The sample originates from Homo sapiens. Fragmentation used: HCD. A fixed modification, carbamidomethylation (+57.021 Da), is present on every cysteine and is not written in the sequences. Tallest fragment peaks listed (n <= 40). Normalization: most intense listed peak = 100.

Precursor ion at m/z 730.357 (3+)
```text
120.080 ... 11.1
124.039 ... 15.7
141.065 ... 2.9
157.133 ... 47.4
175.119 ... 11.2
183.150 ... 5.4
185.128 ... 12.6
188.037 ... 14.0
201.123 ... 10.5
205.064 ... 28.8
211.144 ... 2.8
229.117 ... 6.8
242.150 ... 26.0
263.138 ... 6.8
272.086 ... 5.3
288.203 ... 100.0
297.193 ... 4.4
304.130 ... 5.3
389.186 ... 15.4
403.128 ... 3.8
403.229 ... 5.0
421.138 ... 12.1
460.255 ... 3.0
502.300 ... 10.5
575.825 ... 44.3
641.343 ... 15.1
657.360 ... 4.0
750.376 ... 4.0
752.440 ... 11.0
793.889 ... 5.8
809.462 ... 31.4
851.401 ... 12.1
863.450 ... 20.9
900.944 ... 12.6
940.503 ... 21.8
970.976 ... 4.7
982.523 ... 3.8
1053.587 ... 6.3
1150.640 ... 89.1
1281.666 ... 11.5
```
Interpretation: AIGM[+15.9949]VDSSMMPIMGHLVDLR 0.99
Modifications: oxidation on M4 | Formula: C92H157N25O28S4 | Explained intensity: 83% | Bond coverage: 16 of 19 | From protein: Chromaffin granule amine transporter (SLC18A1, P54219) | Residues: 402-421 | Neutral mass: 2188.049 Da | Residues the ladder does not order: A1-I2, S8-M9, H15-L16
Annotation: {"y(1)": 175.12, "y(2)": 288.20, "y(3)": 403.23, "y(4)": 502.30, "y(6)": 752.44, "y(7)": 809.46, "y(8)": 940.50, "y(9)": 1053.59, "y(10)": 1150.64, "y(10)^2+": 575.83, "y(11)^2+": 641.34, "y(13)^2+": 750.38, "y(14)^2+": 793.89, "y(15)^2+": 851.40, "y(16)^2+": 900.94, "b(2)": 185.13, "b(3)": 242.15, "b(4)": 389.19, "a(2)": 157.13, "internal-PI-CO": 183.15, "internal-DL-CO": 201.12, "internal-GM[+15.9949]": 205.06, "internal-PI": 211.14, "internal-DL": 229.12, "internal-GM[+15.9949]V": 304.13, "internal-DSSM": 421.14}